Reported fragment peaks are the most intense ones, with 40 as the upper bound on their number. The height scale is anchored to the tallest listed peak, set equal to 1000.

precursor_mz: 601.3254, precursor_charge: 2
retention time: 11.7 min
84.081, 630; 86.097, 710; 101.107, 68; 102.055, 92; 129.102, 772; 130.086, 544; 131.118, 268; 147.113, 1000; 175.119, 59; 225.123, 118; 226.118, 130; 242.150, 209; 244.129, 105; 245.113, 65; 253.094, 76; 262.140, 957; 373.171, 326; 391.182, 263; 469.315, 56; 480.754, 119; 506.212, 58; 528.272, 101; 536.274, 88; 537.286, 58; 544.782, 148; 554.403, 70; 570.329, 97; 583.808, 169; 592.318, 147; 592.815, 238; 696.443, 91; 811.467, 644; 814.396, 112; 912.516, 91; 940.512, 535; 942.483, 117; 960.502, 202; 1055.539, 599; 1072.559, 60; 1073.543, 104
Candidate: LQGK(me3)INDEDK (fairly high, 85%); else something else (very low, 15%)
PTMs: trimethylation on K4; Precursor mass error: +1.0 ppm; Explained intensity: 88%; Cleavages seen: 7 of 9; From protein: Heat shock cognate 71 kDa protein (Hspa8, P63017); Protein positions: 558-567
What each peak is:
mz,ion
147.11,y(1)
262.14,y(2)
391.18,y(3)
506.21,y(4)
960.50,y(8)
480.75,y(8)^2
544.78,y(9)^2
242.15,b(2)
469.32,b(4)
696.44,b(6)
811.47,b(7)
940.51,b(8)
1055.54,b(9)
528.27,b(9)^2
129.10,y(1)-18
130.09,y(1)-17
244.13,y(2)-18
245.11,y(2)-17
373.17,y(3)-18
942.48,y(8)-18
536.27,y(9)-17^2
225.12,b(2)-17
912.52,a(8)
592.32,p-18^2
592.82,p-17^2
84.08,imm(K-17)
86.10,imm(L/I)
101.11,imm(K)
102.06,imm(E)

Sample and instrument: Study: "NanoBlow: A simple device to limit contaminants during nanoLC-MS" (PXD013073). Material from Mus musculus was analysed. The study tests a simple gas-curtain device (NanoBlow) that keeps contaminant ions out of the mass spectrometer inlet during nanoLC-MS. A mouse brain tryptic digest was injected repeatedly at two peptide loads to follow contaminant build-up and peptide identifications over many injections. Conditions of this sample: material: brain tryptic digest; dose: 500 ng peptide injected. The proteins had been digested by trypsin. Data were collected with HCD fragmentation on Q Exactive.